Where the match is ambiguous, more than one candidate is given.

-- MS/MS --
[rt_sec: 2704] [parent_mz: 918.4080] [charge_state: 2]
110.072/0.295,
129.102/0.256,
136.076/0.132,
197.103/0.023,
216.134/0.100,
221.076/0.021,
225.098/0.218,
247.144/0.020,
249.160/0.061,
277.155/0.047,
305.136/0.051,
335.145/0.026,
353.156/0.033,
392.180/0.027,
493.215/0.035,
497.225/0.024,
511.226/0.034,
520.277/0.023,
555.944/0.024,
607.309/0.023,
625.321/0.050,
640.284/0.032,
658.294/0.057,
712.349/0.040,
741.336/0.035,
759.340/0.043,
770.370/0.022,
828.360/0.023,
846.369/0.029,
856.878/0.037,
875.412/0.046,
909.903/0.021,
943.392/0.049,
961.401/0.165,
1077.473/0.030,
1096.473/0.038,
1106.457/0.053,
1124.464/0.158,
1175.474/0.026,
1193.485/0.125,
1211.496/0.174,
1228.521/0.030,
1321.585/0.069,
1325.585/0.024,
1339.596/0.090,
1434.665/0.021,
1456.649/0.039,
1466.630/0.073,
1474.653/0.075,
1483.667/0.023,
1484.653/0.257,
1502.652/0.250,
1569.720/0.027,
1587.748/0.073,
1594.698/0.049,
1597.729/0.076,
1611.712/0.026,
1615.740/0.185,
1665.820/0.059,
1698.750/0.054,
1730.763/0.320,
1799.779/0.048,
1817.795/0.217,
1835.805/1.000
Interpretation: HSQGTFTSDYSKYLDS, 99%
Mods: none | Error: +0.3 ppm | Explained intensity: 86% | Protein: Pro-glucagon (Gcg, P55095) | Residues: 53-68 | Taxon: Mus musculus | Precursor neutral mass: 1834.801 Da | Order not shown by the fragments: G4-T5
Fragment ions:
110.072: immonium H
136.076: immonium Y
197.103: a2
216.134: int. SK
221.076: y2
225.098: b2
249.160: int. YL-28
277.155: int. YL
335.145: b3-18
353.156: b3
392.180: int. YLD
493.215: b5-18
497.225: y4
511.226: b5
520.277: int. KYLD
607.309: y5-18
625.321: y5
640.284: b6-18
658.294: b6
712.349: y6
741.336: b7-18
759.340: b7
828.360: b8-18
846.369: b8
856.878: b15-18^2
875.412: y7
909.903: p-17^2
943.392: b9-18
961.401: b9
1077.473: y9
1096.473: a10
1106.457: b10-18
1124.464: b10
1193.485: b11-18
1211.496: b11
1321.585: b12-18
1325.585: y11
1339.596: b12
1466.630: y13-17
1474.653: a13
1483.667: y13
1484.653: b13-18
1502.652: b13
1587.748: a14
1594.698: y14-17
1597.729: b14-18
1611.712: y14
1615.740: b14
1698.750: y15
1730.763: b15
1835.805: p

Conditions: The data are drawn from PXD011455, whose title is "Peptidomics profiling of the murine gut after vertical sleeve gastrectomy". The sample material stems from Mus musculus. The sample: extract: 80% acetonitrile supernatant, HLB solid phase extraction, reduced and alkylated peptides. No enzymatic digestion preceded the measurement of these peptides. Measurements were performed with Q Exactive as the instrument.